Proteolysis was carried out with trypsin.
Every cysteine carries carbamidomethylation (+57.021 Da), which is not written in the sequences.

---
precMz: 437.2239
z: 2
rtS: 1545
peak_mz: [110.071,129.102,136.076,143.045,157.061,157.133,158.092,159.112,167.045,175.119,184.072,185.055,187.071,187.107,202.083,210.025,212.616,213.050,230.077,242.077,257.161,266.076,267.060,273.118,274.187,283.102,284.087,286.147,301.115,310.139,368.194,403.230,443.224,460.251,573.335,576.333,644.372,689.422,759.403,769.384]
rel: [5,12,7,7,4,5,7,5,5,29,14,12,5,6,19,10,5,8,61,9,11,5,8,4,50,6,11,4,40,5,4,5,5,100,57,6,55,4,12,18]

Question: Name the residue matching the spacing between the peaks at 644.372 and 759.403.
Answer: The residue matching the gap of 115.031 is aspartate (D), residue mass 115.027.

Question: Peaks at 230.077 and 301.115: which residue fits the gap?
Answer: They sit 71.038 apart, and that matches alanine (A) (residue mass 71.037).

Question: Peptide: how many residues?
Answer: 8 amino acid residues.

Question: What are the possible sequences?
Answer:
- NDAIGEVR: 99%

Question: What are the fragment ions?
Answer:
175.119	y1
274.187	y2
403.230	y3
460.251	y4
573.335	y5
644.372	y6
759.403	y7
230.077	b2
301.115	b3
158.092	y1-NH3
257.161	y2-NH3
443.224	y4-NH3
213.050	b2-NH3
283.102	b3-H2O
284.087	b3-NH3
202.083	a2
273.118	a3
187.071	DA internal

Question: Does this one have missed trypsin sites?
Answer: None.